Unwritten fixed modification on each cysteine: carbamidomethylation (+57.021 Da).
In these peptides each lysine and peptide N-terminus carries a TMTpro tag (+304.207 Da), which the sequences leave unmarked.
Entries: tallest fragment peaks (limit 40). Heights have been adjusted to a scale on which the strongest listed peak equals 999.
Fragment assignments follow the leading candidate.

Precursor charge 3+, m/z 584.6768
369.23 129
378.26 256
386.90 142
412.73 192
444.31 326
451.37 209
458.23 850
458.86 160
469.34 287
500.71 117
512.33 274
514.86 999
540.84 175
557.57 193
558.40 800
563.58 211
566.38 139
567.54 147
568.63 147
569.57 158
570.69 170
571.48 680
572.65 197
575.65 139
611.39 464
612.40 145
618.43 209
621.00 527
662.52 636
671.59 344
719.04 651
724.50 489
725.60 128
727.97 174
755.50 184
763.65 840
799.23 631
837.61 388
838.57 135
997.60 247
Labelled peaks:
- 512.33: y_5
- 724.50: y_7
- 837.61: y_8
- 997.60: y_9
- 618.43: b_3
- 755.50: b_4
- 378.26: b_4 2+
- 458.23: b_5 2+
- 514.86: b_6 2+
- 571.48: b_7 2+
- 621.00: b_8 2+
- 671.59: b_9 2+
- 727.97: b_10 2+
- 763.65: b_11 2+
- 799.23: b_12 2+
- 662.52: b_9-H2O 2+
- 719.04: b_10-H2O 2+
- 611.39: y_6 or y_11 2+
- 725.60: y_7 isotope
- 838.57: y_8 isotope
Sequences that fit:
- LLSHCLLVTLAAH, almost certain
Modified residues: only the fixed ones; Calculated monoisotopic mass: 1751.0089 Da; Error: -0.2 ppm; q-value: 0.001; Source protein: Hemoglobin subunit alpha (HBA1, P69905); Neutral mass: 1751.009 Da; Cleavage: one end was not made by the enzyme

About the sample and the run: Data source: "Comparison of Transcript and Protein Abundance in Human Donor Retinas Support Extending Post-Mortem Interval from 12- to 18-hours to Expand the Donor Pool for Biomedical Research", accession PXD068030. Sample species: Homo sapiens. The sample: material: retina (macular punch inferior to fovea); mixed in multiplex: post-mortem interval 12 h and 18 h, 7 donors; fraction: high pH fraction 40% acetonitrile. Enzyme used for proteolysis: trypsin. How were the spectra acquired? On Orbitrap Eclipse, using CID. Fragment m/z values are accurate only to about 0.5.